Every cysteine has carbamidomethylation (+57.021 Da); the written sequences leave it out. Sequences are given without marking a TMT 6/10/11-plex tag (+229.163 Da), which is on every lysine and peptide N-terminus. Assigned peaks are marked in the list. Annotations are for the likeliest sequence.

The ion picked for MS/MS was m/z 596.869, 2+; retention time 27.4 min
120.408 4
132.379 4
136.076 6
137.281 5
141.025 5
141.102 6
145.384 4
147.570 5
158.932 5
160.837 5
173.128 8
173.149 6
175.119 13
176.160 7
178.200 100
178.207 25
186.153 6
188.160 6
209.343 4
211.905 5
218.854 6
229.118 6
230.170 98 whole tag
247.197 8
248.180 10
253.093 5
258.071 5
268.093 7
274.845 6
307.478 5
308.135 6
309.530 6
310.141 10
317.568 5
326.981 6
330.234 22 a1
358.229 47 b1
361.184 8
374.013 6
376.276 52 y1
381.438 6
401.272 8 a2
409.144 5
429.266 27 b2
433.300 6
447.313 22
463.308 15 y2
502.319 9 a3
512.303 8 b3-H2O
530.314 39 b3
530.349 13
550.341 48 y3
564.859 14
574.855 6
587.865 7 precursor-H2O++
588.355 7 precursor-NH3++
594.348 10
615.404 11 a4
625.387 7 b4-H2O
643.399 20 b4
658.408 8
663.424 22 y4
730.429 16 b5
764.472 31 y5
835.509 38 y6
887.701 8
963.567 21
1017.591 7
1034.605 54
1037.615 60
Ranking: {"QATISSK": 0.99}
Molecular formula: C46[13C]8H95N11[15N]2O16; Monoisotopic mass: 1191.7229 Da; Explained intensity: 48%; Protein: Albumin (Alb, P07724); Protein's organism: Mus musculus; Termini: one end was not made by the enzyme

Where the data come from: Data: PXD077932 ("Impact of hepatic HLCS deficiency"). The biological source of the sample is Mus musculus. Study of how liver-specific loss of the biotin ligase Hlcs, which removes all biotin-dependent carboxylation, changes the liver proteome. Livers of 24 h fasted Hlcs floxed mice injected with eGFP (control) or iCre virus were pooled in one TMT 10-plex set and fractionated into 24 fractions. Conditions of this sample: run type: fraction series; material: liver; genotype: Hlcs floxed; time: 24 h fasted; tmt mix: eGFP-injected control and iCre-injected Hlcs liver knockout; fraction: 5. Enzyme: trypsin. Data were collected with HCD fragmentation on Orbitrap Fusion Lumos.